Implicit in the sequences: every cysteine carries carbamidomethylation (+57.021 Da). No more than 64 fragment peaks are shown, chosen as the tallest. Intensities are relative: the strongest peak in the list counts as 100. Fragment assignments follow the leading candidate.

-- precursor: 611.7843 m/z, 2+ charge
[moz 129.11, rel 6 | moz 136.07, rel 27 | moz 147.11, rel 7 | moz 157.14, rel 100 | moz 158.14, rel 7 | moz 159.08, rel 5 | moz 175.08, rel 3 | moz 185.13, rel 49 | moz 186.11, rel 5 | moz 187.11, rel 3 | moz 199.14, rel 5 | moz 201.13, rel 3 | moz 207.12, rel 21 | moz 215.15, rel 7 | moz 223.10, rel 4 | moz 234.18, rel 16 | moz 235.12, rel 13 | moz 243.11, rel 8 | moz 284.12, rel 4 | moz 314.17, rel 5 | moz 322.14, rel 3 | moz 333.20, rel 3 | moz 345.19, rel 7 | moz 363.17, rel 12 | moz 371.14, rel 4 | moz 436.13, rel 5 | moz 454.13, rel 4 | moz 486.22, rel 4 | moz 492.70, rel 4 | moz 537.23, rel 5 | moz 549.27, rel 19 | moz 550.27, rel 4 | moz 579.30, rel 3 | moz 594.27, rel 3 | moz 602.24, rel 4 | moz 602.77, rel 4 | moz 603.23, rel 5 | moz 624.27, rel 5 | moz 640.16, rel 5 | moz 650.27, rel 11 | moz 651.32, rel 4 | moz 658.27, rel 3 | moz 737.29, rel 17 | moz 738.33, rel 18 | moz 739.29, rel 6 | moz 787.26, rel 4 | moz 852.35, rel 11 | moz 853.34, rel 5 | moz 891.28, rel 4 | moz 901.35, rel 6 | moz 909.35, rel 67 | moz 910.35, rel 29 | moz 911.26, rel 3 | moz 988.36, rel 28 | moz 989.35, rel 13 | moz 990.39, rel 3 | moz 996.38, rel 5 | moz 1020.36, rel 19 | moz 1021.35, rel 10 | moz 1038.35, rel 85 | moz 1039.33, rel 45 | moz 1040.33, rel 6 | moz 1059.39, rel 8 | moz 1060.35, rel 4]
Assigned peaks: y1 +K (147.11), y2 +S (234.18), y3 +E (363.17), y4 +W (549.27), y5 +T (650.27), y6 +S (737.29), y7 +D (852.35), y8 +G (909.35), y9 +E (1038.35), b2 +AL (185.13), b3 +E (314.17), b4 +G (371.14), b5 +D (486.22), y1-H2O (129.11), y3-H2O (345.19), y8-H2O (891.28), y9-H2O (1020.36), a2 (157.14), p-H2O++ (602.77), y4 13C (550.27), y5 13C (651.32), y7 13C (853.34), y8 13C (910.35), y9 13C (1039.33)
Possible sequences: {"ALEGDSTWESK": "99%"}
PTMs: none
Molecular formula: C52H79N13O21
Precursor mass error: +2.2 ppm
Intensity explained: 65%
Precursor neutral mass: 1221.554 Da

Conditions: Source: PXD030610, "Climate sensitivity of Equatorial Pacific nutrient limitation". Peptides were generated by digestion with trypsin. What were the spectra measured on? Orbitrap Fusion. Fragments were measured at unit resolution, so match them within 0.5 m/z.